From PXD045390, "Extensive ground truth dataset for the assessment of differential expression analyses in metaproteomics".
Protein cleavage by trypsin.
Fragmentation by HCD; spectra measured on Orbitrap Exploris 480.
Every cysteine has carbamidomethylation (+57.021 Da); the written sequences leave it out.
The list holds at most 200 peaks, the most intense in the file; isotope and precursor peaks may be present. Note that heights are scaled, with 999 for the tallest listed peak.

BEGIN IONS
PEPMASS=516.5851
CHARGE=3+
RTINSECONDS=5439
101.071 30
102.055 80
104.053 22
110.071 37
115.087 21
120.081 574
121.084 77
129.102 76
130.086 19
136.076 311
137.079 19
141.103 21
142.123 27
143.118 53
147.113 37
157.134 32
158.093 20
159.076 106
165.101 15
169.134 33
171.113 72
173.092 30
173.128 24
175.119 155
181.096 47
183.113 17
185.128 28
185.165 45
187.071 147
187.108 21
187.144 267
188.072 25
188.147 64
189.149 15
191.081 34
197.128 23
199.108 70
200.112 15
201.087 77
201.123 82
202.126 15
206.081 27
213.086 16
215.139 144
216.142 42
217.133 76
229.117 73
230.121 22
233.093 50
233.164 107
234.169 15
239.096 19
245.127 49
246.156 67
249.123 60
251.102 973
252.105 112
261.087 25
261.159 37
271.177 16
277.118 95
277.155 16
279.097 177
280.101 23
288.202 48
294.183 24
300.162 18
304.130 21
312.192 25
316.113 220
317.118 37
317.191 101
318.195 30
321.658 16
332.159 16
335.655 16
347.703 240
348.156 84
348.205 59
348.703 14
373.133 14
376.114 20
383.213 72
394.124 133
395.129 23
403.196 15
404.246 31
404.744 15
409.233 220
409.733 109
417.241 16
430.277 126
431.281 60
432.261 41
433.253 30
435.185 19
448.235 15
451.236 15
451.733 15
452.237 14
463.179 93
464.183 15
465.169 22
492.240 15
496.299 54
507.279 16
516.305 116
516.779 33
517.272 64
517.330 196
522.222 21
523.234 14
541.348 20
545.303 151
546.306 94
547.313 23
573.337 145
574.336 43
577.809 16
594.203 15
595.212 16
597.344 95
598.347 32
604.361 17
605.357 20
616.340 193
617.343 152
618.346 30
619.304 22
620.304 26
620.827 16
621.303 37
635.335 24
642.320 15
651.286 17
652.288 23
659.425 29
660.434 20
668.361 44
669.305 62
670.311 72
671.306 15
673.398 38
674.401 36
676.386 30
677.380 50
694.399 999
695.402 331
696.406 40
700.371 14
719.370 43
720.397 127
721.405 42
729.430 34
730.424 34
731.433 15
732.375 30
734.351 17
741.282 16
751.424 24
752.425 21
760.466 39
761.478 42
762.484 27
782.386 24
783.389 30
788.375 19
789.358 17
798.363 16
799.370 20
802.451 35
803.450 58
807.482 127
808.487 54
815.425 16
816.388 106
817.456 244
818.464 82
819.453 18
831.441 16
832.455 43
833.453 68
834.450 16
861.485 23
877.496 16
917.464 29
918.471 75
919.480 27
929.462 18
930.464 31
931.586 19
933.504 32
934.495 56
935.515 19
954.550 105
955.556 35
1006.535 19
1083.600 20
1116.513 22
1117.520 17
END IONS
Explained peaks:
- 175.119: y1 +R
- 246.156: y2 +A
- 383.213: y3 +H
- 496.299: y4 +I
- 597.344: y5 +T
- 694.399: y6 +P
- 347.703: y6²⁺
- 807.482: y7 +L
- 404.246: y7²⁺
- 954.550: y8 +F
- 1083.600: y9 +E
- 635.335: y11²⁺ +DA
- 279.097: b2 +DY
- 394.124: b3 +D
- 594.203: b5 +AE
- 158.093: y1-NH3
- 676.386: y6-H2O
- 261.087: b2-H2O
- 376.114: b3-H2O
- 251.102: a2
- 159.076: int. DA-CO
- 171.113: int. PT-CO
- 173.092: int. AE-CO
- 181.096: int. PT-H2O
- 187.071: int. DA
- 187.144: int. TI-CO
- 197.128: int. TI-H2O
- 199.108: int. PT
- 201.087: int. AE
- 215.139: int. TI
- 233.164: int. FL-CO
- 249.123: int. EF-CO
- 261.159: int. FL
- 277.118: int. EF
- 294.183: int. LPT-H2O
- 312.192: int. LPT
- 316.113: int. DAE
- 348.156: int. AEF
- 463.179: int. DAEF
- 102.055: Imm-E
- 110.071: Imm-H
- 120.081: Imm-F
- 136.076: Imm-Y
- 121.084: Imm-F isotope
- 137.079: Imm-Y isotope
- 188.147: int. TI-CO isotope
- 189.149: int. TI-CO 2nd isotope
- 200.112: int. PT isotope
- 216.142: int. TI isotope
- 234.169: int. FL-CO isotope
- 252.105: a2 isotope
- 280.101: b2 isotope
- 317.118: int. DAE isotope
- 348.205: y6²⁺ isotope
- 348.703: y6²⁺ 2nd isotope
- 395.129: b3 isotope
- 404.744: y7²⁺ isotope
- 464.183: int. DAEF isotope
- 598.347: y5 isotope
- 695.402: y6 isotope
- 696.406: y6 2nd isotope
- 808.487: y7 isotope
- 955.556: y8 isotope
Potential peptides: {"DYDAEFLPTIHAR": 0.99}
PTMs: none; Chemical formula: C70H102N18O22; Calculated monoisotopic mass: 1546.7416 Da; Precursor error: -5.3 ppm; Explained intensity: 56%; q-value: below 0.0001; Observed mass: 1546.733 Da
Apparently also in the isolation window: FPGHTEFLADLAAR [z=3] - b2 245.127, y3 317.191, y4 430.277, y5 545.303, y6 616.340